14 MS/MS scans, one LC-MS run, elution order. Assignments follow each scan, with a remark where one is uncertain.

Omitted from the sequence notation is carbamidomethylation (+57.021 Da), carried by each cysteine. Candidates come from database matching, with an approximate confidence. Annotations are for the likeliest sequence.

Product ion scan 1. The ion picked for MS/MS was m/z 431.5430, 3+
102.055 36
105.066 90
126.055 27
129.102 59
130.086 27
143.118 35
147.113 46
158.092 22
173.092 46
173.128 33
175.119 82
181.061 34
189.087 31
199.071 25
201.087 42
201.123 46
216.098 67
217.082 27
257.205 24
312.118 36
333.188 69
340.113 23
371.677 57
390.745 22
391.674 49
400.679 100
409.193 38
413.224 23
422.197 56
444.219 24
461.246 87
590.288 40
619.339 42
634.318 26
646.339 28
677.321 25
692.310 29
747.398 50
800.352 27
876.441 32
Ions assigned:
147.113  y1 +K
619.339  y6
747.398  y8 +GA
876.441  y9 +E
216.098  b2 +SQ
129.102  y1-H2O
130.086  y1-NH3
199.071  b2-NH3
102.055  E immonium
Possible peptides:
1. SQAEEGASGKAEK selected as M+1 | 0.90
Taxon: Homo sapiens
Precursor neutral mass: 1291.607 Da (M+1 peak)

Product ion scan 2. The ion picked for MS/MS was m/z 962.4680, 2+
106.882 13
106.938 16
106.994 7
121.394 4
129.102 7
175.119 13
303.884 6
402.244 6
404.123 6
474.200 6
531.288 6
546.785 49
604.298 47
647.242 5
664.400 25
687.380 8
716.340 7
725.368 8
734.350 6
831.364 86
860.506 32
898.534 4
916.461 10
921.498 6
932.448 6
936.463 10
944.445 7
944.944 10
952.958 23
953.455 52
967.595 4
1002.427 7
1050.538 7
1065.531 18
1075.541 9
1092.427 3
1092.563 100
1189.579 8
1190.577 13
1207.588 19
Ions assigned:
175.119  y1 +R
402.244  y3 +NL
531.288  y4 +E
921.498  y7 +PHR
1092.563  y9 +GN
546.785  y9++
1207.588  y10 +N(+0.98)
604.298  y10++
725.368  y12++ +NK
474.200  b4
716.340  b6 +NK
831.364  b7 +N(+0.98)
1002.427  b9 +GN
1075.541  y9-NH3
1189.579  y10-H2O
952.958  parent-H2O++
953.455  parent-NH3++
404.123  int. CEN
1190.577  y10-H2O 13C
Possible peptides:
1. AICENKN(+0.98)GNPHRENLR selected as M+1 | 0.90
Taxon: Homo sapiens
Precursor neutral mass: 1922.921 Da (M+1 peak)

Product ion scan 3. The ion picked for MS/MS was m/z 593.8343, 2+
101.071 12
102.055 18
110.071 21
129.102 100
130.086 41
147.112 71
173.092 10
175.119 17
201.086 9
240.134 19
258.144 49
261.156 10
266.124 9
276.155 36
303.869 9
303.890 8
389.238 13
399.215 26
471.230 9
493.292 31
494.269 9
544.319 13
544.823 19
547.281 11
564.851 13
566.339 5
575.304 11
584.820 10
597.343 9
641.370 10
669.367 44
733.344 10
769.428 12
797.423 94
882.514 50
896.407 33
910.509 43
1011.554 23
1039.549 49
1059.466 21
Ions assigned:
147.112  y1 +K
276.155  y2 +E
389.238  y3 +I
493.292  y8++
201.086  b2 +AE
471.230  b4 +NR
669.367  b6 +VV
797.423  b7 +Q
399.215  b7++
910.509  b8 +I
1039.549  b9 +E
129.102  y1-H2O
130.086  y1-NH3
258.144  y2-H2O
173.092  a2
641.370  a6
769.428  a7
882.514  a8
1011.554  a9
584.820  parent-NH3++
101.071  Q immonium
102.055  E immonium
Possible peptides:
1. AENRVVQIEK selected as M+1 | 0.99
Taxon: Homo sapiens
Precursor neutral mass: 1185.654 Da (M+1 peak)

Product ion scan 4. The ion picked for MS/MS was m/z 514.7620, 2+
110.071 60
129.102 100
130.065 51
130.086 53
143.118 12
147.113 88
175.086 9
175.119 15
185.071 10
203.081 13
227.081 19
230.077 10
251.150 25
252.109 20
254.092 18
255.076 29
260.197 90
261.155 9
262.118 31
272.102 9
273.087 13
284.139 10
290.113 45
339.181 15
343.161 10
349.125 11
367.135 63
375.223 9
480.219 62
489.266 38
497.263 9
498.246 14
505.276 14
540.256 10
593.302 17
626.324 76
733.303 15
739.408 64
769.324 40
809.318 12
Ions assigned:
147.113  y1 +K
260.197  y2 +L
375.223  y3 +D
489.266  y4 +N
626.324  y5 +H
739.408  y6 +L
290.113  b2 +SW(+15.99)
540.256  b4 +LH
769.324  b6 +ND
129.102  y1-H2O
130.086  y1-NH3
272.102  b2-H2O
262.118  a2
230.077  int. ND
251.150  int. LH
252.109  int. HN
343.161  int. NDL
367.135  int. HND
480.219  int. LHND
110.071  H immonium
Possible peptides:
1. SW(+15.99)LHNDLK | 0.75
Precursor neutral mass: 1027.509 Da

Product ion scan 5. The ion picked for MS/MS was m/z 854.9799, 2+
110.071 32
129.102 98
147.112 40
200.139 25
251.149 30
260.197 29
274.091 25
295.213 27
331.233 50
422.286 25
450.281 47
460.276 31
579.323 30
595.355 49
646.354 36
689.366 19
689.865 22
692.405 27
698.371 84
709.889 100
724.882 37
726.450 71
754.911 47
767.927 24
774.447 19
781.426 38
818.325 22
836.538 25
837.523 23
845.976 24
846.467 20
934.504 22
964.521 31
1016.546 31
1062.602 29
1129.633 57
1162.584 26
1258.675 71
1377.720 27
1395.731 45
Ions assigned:
147.112  y1 +K
260.197  y2 +L
331.233  y3 +A
460.276  y4 +E
646.354  y5 +W
774.447  y6 +K
1016.546  y8 +NQ
1129.633  y9 +L
1258.675  y10 +E
1395.731  y11 +H
698.371  y11++
754.911  y12++ +L
200.139  b2 +AK
450.281  b4 +LH
579.323  b5 +E
692.405  b6 +L
934.504  b8 +NQ
1062.602  b9 +K
1377.720  b11 +WE
689.366  b11++
724.882  b12++ +A
781.426  b13++ +L
129.102  y1-H2O
295.213  b3-H2O
422.286  a4
251.149  int. LH
110.071  H immonium
689.865  b11++ 13C
Possible peptides:
1. AKLHELNQKWEALK selected as M+1 | 0.99
Taxon: Homo sapiens
Precursor neutral mass: 1707.945 Da (M+1 peak)

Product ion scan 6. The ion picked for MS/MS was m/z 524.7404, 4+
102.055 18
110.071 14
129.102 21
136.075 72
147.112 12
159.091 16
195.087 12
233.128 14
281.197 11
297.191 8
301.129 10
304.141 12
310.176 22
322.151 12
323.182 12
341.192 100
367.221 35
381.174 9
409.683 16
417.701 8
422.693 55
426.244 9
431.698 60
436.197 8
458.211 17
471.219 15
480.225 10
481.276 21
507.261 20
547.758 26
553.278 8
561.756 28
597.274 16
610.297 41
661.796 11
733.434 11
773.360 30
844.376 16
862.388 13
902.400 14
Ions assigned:
147.112  y1 +K
310.176  y2 +Y
553.278  y4 +GW
610.297  y5 +G
773.360  y6 +Y
902.400  y7 +E
381.174  b7++
862.388  b8 +T
431.698  b8++
480.225  b9++ +P
561.756  b10++ +Y
597.274  b11++ +A
661.796  b12++ +E
129.102  y1-H2O
844.376  b8-H2O
422.693  b8-H2O++
471.219  b9-H2O++
301.129  int. GGW
102.055  E immonium
110.071  H immonium
136.075  Y immonium
159.091  W immonium
Possible peptides:
1. SRHHEGGTPYAEYGGWYK selected as M+1 | 0.99
Taxon: Homo sapiens
Precursor neutral mass: 2094.932 Da (M+1 peak)

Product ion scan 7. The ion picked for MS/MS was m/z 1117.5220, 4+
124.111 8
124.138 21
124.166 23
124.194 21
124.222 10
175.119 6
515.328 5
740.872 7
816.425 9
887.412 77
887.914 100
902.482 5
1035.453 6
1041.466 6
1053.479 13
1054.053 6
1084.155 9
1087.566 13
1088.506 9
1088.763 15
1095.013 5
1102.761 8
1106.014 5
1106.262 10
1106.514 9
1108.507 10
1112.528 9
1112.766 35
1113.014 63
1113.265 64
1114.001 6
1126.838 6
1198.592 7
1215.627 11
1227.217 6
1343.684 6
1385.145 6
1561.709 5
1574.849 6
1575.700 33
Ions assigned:
175.119  y1 +R
515.328  y4 +LVQ
902.482  y7 +CQV
1087.566  y9 +GQ
1215.627  y10 +Q
1343.684  y11 +Q
740.872  y12++ +H
1198.592  y19++
1385.145  y22++ +EED
1108.507  y27+++
1035.453  b18++
1561.709  b26++
1041.466  b26+++
1084.155  b27+++ +Q
1126.838  b28+++ +Q
1112.528  parent-H2O++++
1112.766  parent-NH3++++
1113.014  parent-NH3++++ 13C
1113.265  parent-NH3++++ 13C2
Possible peptides:
1. DLTLSTRPEEGCSLHEEDTQRHETYHQQGQCQVLVQR selected as M+2 | 0.90
Taxon: Homo sapiens
Precursor neutral mass: 4466.059 Da (M+2 peak)

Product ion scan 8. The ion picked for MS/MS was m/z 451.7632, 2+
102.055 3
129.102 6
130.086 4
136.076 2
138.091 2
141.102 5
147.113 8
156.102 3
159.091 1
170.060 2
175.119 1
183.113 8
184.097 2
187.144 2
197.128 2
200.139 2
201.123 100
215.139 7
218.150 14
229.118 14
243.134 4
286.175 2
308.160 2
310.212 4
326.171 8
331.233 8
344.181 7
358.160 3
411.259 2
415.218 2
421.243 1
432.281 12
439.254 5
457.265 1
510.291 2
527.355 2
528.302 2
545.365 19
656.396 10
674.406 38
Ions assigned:
147.113  y1 +K
218.150  y2 +A
331.233  y3 +L
432.281  y4 +T
545.365  y5 +L
674.406  y6 +E
229.118  b2 +DL
358.160  b3 +E
129.102  y1-H2O
130.086  y1-NH3
200.139  y2-H2O
527.355  y5-H2O
656.396  y6-H2O
201.123  a2
187.144  int. LT-CO
197.128  int. LT-H2O
215.139  int. LT
243.134  int. LE
286.175  int. TLA
326.171  int. ELT-H2O
344.181  int. ELT
457.265  int. LELT
102.055  E immonium
Possible peptides:
1. DLELTLAK | 0.99
Precursor neutral mass: 901.512 Da

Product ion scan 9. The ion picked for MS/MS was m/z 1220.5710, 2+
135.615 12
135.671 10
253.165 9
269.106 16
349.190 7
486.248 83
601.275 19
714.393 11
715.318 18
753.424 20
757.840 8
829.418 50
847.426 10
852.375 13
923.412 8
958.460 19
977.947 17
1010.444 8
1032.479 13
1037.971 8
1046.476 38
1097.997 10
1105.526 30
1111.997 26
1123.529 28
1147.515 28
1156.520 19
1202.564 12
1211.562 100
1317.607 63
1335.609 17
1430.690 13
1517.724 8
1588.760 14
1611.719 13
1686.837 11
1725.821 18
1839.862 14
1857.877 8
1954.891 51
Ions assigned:
349.190  y3 +MAK
486.248  y4 +H
601.275  y5 +N(+0.98)
715.318  y6 +N
852.375  y7 +H
923.412  y8 +A
1010.444  y9 +S
1123.529  y10 +L
1335.609  y12 +PD
1611.719  y14 +EF
714.393  b6
829.418  b7 +D
958.460  b8 +E
1105.526  b9 +F
1317.607  b11 +PD
1430.690  b12 +L
1517.724  b13 +S
1588.760  b14 +A
1725.821  b15 +H
1839.862  b16 +N
1954.891  b17 +N(+0.98)
977.947  b17++
1046.476  b18++ +H
1111.997  b19++ +M
1147.515  b20++ +A
253.165  b2-NH3
1037.971  b18-NH3++
1211.562  parent-H2O++
269.106  int. HM
Possible peptides:
1. LRFPAEDEFPDLSAHNN(+0.98)HMAK | 0.99
Taxon: Homo sapiens
Precursor neutral mass: 2439.127 Da

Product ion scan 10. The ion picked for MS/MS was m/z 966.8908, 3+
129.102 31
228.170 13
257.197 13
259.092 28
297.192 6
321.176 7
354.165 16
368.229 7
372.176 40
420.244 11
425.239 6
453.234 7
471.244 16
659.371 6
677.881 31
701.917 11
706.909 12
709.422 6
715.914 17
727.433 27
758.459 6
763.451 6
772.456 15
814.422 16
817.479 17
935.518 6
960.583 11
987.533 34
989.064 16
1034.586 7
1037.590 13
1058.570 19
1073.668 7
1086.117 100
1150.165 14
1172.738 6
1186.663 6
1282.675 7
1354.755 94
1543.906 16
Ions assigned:
321.176  y3 +SSK
420.244  y4 +V
987.533  y9
1058.570  y10 +A
1186.663  y11 +K
1354.755  y13 +PA
677.881  y13++
989.064  y19++
1037.590  y20++ +P
1086.117  y21++ +P
1150.165  y22++ +K
259.092  b2 +EE
372.176  b3 +I
471.244  b4 +V
727.433  b6 +KK
659.371  b12++
715.914  b13++ +L
1543.906  b14 +I
772.456  b14++
129.102  y1-H2O
354.165  b3-H2O
453.234  b4-H2O
709.422  b6-H2O
706.909  b13-H2O++
763.451  b14-H2O++
228.170  int. VK
257.197  int. KK
297.192  int. PAK
368.229  int. PAKA
Possible peptides:
1. EEIVKKPPPPTTLIPAKAPEIIDVSSK selected as M+1 | 0.99
Taxon: Homo sapiens
Precursor neutral mass: 2897.651 Da (M+1 peak)

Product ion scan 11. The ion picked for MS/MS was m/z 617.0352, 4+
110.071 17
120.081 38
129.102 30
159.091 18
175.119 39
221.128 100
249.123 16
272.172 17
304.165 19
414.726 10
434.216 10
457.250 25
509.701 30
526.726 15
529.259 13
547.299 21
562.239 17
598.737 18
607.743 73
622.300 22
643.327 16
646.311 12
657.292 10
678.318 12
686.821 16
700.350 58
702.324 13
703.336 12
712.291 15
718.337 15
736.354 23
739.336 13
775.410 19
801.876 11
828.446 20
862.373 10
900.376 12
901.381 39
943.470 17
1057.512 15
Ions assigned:
175.119  y1 +R
272.172  y2 +P
457.250  y4 +GQ
643.327  y5 +W
700.350  y6 +G
828.446  y7 +K
414.726  y7++
943.470  y8 +D
1057.512  y9 +N
529.259  y9++
622.300  y10++ +W
686.821  y11++ +E
736.354  y12++ +V
801.876  y13++ +M
739.336  y18+++
249.123  b2 +TF
862.373  b7
221.128  a2
110.071  H immonium
120.081  F immonium
159.091  W immonium
Possible peptides:
1. TFTDHM(+15.99)LMVEWNDKGWGQPR selected as M+1 | 0.95
Taxon: Homo sapiens
Precursor neutral mass: 2464.112 Da (M+1 peak)

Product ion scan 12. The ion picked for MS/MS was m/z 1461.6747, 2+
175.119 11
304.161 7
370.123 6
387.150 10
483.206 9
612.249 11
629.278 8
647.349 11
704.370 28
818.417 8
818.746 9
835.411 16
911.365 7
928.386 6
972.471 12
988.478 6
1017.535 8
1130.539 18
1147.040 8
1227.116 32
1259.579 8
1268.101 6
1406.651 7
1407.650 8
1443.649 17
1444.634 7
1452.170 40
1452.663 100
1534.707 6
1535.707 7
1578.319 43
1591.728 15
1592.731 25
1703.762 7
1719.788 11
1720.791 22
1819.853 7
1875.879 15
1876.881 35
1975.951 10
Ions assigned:
175.119  y1 +R
304.161  y2 +E
647.349  y5 +PFV
704.370  y6 +G
835.411  y7 +M
972.471  y8 +H
1130.539  y10 +GT
1259.579  y11 +E
1406.651  y12 +F
1534.707  y14 +GA
1591.728  y15 +G
1719.788  y16 +Q
1875.879  y18 +GV
387.150  b3 +QEE
629.278  b5 +LE
1443.649  b14
370.123  b3-NH3
483.206  b4-NH3
612.249  b5-NH3
928.386  b8-H2O
1452.170  parent-NH3++
1407.650  y12 13C
1452.663  parent-NH3++ 13C
1535.707  y14 13C
1592.731  y15 13C
1720.791  y16 13C
1876.881  y18 13C
Possible peptides:
1. QEELESTEVGVQGGAFEGTHMGPFVER selected as M+2 | 0.55
2. QEELESTEVGVQ(+0.98)GGAFEGTHMGPFVER selected as M+1 | 0.40
Deamidation and a 13C precursor both add about 1 Da.
Taxon: Homo sapiens
Precursor neutral mass: 2921.335 Da (M+2 peak)

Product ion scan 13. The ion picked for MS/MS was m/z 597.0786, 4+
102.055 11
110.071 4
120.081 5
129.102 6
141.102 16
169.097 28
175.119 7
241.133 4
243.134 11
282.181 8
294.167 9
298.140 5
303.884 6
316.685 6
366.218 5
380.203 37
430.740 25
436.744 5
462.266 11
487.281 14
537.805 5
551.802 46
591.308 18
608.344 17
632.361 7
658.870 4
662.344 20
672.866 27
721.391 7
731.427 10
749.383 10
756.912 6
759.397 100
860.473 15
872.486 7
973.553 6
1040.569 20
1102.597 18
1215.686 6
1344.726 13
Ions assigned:
175.119  y1 +R
462.266  y4 +SVT
591.308  y5 +E
662.344  y6 +A
759.397  y7 +P
380.203  y7++
872.486  y8 +L
436.744  y8++
1040.569  y10 +PA
294.167  b2 +RH
632.361  b6
316.685  b6++
731.427  b7 +V
366.218  b7++
860.473  b8 +E
430.740  b8++
973.553  b9 +L
487.281  b9++
1102.597  b10 +E
551.802  b10++
1215.686  b11 +L
608.344  b11++
1344.726  b12 +E
672.866  b12++
721.391  b13++ +P
756.912  b14++ +A
141.102  int. PA-CO
169.097  int. PA
243.134  int. EL
282.181  int. PAL
298.140  int. EPA
102.055  E immonium
110.071  H immonium
Possible peptides:
1. RHPGLAVELELEPALPAESVTR selected as M+1 | 0.99
Taxon: Homo sapiens
Precursor neutral mass: 2384.285 Da (M+1 peak)

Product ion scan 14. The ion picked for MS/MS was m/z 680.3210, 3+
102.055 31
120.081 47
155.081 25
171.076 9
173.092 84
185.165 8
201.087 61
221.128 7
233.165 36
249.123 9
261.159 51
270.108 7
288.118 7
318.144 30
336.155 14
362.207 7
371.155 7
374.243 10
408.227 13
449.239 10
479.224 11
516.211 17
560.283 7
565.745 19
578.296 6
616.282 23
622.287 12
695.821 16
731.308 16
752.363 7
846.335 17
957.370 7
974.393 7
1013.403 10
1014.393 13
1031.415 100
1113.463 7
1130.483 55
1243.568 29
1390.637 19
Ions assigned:
479.224  y3 +NW(+31.99)K
616.282  y4 +H
731.308  y5 +D
846.335  y6 +D
974.393  y7 +Q
1031.415  y8 +G
516.211  y8++
1130.483  y9 +V
565.745  y9++
1243.568  y10 +L
622.287  y10++
1390.637  y11 +F
695.821  y11++
752.363  y12++ +L
201.087  b2 +AE
288.118  b3 +S
957.370  y7-NH3
1013.403  y8-H2O
1014.393  y8-NH3
1113.463  y9-NH3
270.108  b3-H2O
371.155  b4-H2O
173.092  a2
221.128  int. TF-CO
233.165  int. FL-CO
249.123  int. TF
261.159  int. FL
318.144  int. STF-H2O
336.155  int. STF
362.207  int. TFL
374.243  int. LFL
408.227  int. FLF
449.239  int. STFL
102.055  E immonium
120.081  F immonium
Possible peptides:
1. AESTFLFLVGQDDHNW(+31.99)K | 0.90
Precursor neutral mass: 2037.941 Da

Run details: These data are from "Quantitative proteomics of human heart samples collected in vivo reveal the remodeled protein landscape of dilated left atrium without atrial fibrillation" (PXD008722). This sample is of Homo sapiens origin. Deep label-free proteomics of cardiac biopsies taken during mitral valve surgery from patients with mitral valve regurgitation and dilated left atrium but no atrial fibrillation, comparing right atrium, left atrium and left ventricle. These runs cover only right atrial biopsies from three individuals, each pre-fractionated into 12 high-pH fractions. Experimental condition: material: right atrium biopsy; clinical group: mitral valve regurgitation; fraction: 2. enzyme=trypsin. Data were collected with HCD fragmentation on Q Exactive.